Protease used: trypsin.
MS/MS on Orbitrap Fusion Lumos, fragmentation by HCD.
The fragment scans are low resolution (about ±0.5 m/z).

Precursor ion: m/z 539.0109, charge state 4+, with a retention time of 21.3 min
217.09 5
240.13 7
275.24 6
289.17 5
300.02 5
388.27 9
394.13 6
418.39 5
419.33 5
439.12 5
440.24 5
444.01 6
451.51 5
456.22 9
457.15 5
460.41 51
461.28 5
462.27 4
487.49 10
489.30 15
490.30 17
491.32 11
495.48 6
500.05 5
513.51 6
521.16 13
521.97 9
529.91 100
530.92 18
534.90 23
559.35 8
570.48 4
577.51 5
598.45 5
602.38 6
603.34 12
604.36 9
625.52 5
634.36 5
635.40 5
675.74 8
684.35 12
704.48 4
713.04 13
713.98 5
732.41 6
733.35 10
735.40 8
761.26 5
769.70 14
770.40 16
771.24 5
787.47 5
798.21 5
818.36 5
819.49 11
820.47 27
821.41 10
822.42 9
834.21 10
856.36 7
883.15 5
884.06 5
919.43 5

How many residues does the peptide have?
Number of residues: 21.

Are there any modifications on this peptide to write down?
No, there is none to report.

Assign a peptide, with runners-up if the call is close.
KDEADGGNVDHGGDGNQVIKK - 99%

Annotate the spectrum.
y2 275.24, y3 388.27, y4 487.49, y12^2 634.36, b5 559.35, b8 787.47, b15^2 713.04, b17^2 834.21, b14^2 or y13^2 684.35, y15^2 or b16^2 769.70, prec-H2O^4 534.90

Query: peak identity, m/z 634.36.
The peak at m/z 634.36 is y12^2: the last 12 residues (DHGGDGNQVIKK), charge 2+.

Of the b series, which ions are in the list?
b5, b8, b15 and b17.

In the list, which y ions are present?
y2, y3, y4 and y12.